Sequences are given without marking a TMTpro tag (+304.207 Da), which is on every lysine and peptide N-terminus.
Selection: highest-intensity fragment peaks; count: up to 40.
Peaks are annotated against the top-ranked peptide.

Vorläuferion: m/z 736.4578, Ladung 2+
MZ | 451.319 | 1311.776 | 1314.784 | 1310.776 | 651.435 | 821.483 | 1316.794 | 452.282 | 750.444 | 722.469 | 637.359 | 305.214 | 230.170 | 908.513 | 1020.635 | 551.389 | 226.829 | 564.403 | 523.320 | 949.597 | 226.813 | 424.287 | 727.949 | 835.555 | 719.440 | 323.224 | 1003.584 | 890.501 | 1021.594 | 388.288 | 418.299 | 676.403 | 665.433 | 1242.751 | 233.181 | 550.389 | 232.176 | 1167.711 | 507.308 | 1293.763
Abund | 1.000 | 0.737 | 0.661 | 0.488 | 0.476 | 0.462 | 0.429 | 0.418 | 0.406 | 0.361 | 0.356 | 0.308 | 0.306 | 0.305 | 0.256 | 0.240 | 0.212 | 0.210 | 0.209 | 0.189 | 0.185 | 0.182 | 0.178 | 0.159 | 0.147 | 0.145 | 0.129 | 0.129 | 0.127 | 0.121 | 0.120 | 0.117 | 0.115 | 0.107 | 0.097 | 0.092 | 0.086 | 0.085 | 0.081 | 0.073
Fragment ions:
451.319 → y1
564.403 → y2
651.435 → y3
722.469 → y4
835.555 → y5
949.597 → y6
1020.635 → y7
452.282 → b1
523.320 → b2
637.359 → b3
750.444 → b4
821.483 → b5
908.513 → b6
1021.594 → b7
890.501 → b6-H2O
1003.584 → b7-H2O
424.287 → a1
727.949 → precursor-NH3(2+)
305.214 → intact tag
Interpretation: FANLASIK
ID confidence: very high
PTMs: only the fixed ones; Calculated monoisotopic mass: 1470.9055 Da; Error: -3.1 ppm; Explained intensity: 56%; Cleavages seen: 7 of 7; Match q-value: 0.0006; Species: Bdellovibrio bacteriovorus; Observed mass: 1470.901 Da

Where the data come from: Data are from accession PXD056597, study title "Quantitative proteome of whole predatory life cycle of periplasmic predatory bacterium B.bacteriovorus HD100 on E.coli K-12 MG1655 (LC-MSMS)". Source organism: Bdellovibrio bacteriovorus HD100. Conditions of this sample: strain: HD100 and K-12 MG1655; material: cell pellet; genotype: wild type; medium: Ca/HEPES buffer. The peptides result from digestion with trypsin. Spectra were acquired on Orbitrap Fusion Lumos.